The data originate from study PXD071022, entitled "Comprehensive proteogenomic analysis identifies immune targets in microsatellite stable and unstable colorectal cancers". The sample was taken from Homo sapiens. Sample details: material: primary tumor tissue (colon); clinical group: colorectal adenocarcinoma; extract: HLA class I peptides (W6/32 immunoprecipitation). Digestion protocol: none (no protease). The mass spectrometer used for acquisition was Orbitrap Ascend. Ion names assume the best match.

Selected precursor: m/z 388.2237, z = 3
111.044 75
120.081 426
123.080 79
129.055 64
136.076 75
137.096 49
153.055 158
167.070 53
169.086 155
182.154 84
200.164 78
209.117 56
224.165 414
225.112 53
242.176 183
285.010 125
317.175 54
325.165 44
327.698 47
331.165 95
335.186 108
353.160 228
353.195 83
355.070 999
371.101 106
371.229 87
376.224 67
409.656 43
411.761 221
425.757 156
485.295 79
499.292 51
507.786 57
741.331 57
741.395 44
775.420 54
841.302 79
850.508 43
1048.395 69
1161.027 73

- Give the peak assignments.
  b5^2: 327.698
b6^2: 376.224
b7: 850.508
b7^2: 425.757
b8^2: 499.292
F immonium: 120.081

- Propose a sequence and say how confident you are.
    RPRMLPVFF (confidence 95%)

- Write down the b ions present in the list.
  b5, b6, b7 and b8.

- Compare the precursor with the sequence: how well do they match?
  By calculation the m/z is 388.2233, which means an error of +1.0 ppm.